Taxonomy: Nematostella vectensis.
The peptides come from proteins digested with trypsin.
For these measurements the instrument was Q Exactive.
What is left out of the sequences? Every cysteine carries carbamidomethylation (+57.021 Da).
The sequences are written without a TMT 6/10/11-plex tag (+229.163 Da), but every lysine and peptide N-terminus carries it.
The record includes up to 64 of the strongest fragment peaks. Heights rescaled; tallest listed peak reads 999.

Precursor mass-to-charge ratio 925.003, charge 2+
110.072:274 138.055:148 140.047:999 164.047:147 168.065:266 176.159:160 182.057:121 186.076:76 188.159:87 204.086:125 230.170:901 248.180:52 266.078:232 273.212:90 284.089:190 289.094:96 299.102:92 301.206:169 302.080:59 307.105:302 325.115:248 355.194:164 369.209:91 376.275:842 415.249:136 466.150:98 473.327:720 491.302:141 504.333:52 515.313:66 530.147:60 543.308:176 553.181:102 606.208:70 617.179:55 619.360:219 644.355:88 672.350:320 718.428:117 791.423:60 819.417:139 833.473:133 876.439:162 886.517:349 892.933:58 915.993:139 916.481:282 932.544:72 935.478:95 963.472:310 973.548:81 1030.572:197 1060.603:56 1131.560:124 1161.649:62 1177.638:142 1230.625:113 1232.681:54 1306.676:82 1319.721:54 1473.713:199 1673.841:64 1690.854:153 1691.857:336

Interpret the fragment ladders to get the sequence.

Charge 2+ and m/z 925.003 put the neutral mass of the precursor at 1847.991 Da.

The y ions, taken from the C-terminus, build up from water plus a proton (19.018):
y1 376.275: +357.257 = K(+229.16)
y2 491.302: +115.027 = D
y3 619.360: +128.058 = Q
y4 718.428: +99.068 = V
y6 886.517: +168.089 = maybe A + P; order not shown
y7 973.548: +87.031 = S
y8 1030.572: +57.024 = G
y9 1177.638: +147.066 = F
y10 1306.676: +129.038 = E
From the final y ion to the whole peptide (MH+): 542.32 = an unresolved gap

Reading the b ions from the N-terminus, with a proton (1.007) as the start:
b1 301.206: +300.199 = A with the terminal +229.16
b2 415.249: +114.043 = N
b3 543.308: +128.059 = Q
b4 672.350: +129.042 = E
b5 819.417: +147.067 = F
b6 876.439: +57.022 = G
b7 963.472: +87.033 = S
b9 1131.560: +168.088 = maybe A + P; order not shown
b10 1230.625: +99.065 = V
b12 1473.713: +243.088 = maybe D + Q, or E + N, or G + W; order not shown
The gap from the last b ion to the whole peptide (MH+, less water) is 357.28, which corresponds to K(+229.16)

That gives ANQEFGS<gap 168.088>VQDK; these steps do not settle the rest.

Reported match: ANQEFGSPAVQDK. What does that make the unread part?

168.088 = PA (calculated 168.090)
Total: 1847.978 Da calculated, 1847.991 Da from the precursor.

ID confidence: highly likely, 90%
Labelled peaks:
whole tag: 230.170
a1: 273.212
b1: 301.206
internal SPAV: 355.194
y1: 376.275
b2: 415.249
y2: 491.302
a3: 515.313
b3: 543.308
y3: 619.360
a4: 644.355
b4: 672.350
y4: 718.428
a5: 791.423
b5: 819.417
b6: 876.439
y6: 886.517
parent-H2O^2+: 915.993
parent-NH3^2+: 916.481
a7: 935.478
b7: 963.472
y7: 973.548
y8: 1030.572
b9: 1131.560
y9: 1177.638
b10: 1230.625
y10: 1306.676
b12: 1473.713